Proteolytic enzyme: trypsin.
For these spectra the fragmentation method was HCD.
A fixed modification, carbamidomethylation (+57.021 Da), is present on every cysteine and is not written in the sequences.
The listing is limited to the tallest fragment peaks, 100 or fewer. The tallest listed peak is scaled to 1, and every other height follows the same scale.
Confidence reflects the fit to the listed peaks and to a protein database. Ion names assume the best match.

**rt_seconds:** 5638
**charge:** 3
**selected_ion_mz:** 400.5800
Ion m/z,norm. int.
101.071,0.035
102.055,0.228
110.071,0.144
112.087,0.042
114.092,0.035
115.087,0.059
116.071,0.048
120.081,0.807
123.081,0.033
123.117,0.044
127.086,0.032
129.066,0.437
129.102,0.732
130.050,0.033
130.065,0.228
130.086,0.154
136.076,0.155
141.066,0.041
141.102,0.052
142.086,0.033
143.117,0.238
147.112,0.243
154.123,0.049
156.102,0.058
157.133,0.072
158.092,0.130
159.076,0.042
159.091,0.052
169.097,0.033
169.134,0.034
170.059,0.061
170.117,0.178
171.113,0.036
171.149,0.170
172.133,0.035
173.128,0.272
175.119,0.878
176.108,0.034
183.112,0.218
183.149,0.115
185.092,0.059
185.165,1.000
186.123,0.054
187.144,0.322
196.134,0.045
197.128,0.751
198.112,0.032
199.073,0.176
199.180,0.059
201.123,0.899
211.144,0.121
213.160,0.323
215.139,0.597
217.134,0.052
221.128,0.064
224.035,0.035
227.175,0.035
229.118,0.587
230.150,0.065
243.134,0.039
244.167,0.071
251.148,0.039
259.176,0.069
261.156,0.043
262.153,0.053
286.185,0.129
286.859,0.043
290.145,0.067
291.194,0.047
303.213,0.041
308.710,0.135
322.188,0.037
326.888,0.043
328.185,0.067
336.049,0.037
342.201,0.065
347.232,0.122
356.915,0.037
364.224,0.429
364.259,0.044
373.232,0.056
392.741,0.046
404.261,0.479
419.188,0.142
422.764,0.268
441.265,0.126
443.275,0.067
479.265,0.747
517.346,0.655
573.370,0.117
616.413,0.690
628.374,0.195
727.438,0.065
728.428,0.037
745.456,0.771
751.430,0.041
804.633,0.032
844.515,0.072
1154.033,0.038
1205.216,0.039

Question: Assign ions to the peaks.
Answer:
175.119  y1 +R
303.213  y2 +K
404.261  y3 +T
517.346  y4 +L
259.176  y4^2
616.413  y5 +V
308.710  y5^2
745.456  y6 +E
373.232  y6^2
844.515  y7 +V
422.764  y7^2
243.134  b2 +EI
158.092  y1-NH3
286.185  y2-NH3
727.438  y6-H2O
728.428  y6-NH3
364.224  y6-H2O^2
102.055  a1
215.139  a2
328.185  VEV internal
342.201  LVE internal
112.087  immonium R-NH3

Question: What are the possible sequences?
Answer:
1) EILVEVLTKR 90%

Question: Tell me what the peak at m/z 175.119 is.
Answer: mz=175.119; ion=y1; description=the last residue (R), charge 1+